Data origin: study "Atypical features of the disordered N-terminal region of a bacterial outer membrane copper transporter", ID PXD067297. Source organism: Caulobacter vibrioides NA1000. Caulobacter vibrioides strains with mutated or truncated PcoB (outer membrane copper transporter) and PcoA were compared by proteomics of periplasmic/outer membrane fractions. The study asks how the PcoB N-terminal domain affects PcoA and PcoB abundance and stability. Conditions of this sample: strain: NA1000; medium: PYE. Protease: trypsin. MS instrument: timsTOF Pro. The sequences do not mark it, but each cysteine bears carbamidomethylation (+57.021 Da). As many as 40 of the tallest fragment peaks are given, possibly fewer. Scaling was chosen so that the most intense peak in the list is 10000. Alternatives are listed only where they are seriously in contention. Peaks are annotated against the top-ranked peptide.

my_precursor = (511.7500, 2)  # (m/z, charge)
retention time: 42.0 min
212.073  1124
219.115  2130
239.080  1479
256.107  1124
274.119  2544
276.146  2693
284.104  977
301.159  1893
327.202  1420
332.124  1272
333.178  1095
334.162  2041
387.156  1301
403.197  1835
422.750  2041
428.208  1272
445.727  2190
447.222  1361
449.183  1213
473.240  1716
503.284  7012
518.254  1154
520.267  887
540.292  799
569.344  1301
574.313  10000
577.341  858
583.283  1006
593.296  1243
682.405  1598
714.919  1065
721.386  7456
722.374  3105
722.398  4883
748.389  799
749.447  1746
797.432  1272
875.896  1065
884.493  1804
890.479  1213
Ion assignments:
y3	333.178
y5	503.284
y7	721.386
b3	449.183
y8-NH3++	445.727
b2-H2O	284.104
a2	274.119
ID: DWFAGLEGK
Match probability: 0.99
PTMs: none
Elemental formula: C48H67N11O14
Precursor mass error: -1.4 ppm
Share of listed intensity explained: 27%
Cleavages seen: 4 of 8
Source protein: UvrABC system protein A (uvrA, A0A0H3CB72)
Protein positions: 449-457
Taxon: Caulobacter vibrioides